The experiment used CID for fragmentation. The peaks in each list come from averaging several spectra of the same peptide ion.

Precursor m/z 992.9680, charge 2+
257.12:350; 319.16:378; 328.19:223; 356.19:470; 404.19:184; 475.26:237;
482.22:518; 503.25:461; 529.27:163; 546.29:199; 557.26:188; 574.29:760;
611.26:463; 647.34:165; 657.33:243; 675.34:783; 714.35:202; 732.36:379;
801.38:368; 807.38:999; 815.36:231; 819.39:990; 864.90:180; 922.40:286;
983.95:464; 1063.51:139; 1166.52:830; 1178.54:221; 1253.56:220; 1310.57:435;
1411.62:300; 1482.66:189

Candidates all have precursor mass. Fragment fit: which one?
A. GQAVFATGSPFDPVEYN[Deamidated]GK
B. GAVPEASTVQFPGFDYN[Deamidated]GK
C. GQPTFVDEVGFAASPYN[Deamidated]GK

A. The b and y ion matches total 21 for A, 2 for B and 3 for C.

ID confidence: 99%
Ion assignments: 257.12 (b3), 319.16 (y3), 328.19 (a4), 356.19 (b4), 475.26 (a5), 482.22 (y4), 503.25 (b5), 546.29 (a6), 557.26 (b6-NH3), 574.29 (b6), 611.26 (y5), 647.34 (a7), 657.33 (b7-H2O), 675.34 (b7), 714.35 (b8-H2O), 732.36 (b8), 801.38 (b9-H2O), 807.38 (y7), 815.36 (y15++), 819.39 (b9), 864.90 (y16++), 922.40 (y8), 983.95 (precursor-H2O++), 1063.51 (b11), 1166.52 (y10), 1178.54 (b12), 1253.56 (y11), 1310.57 (y12), 1411.62 (y13), 1482.66 (y14)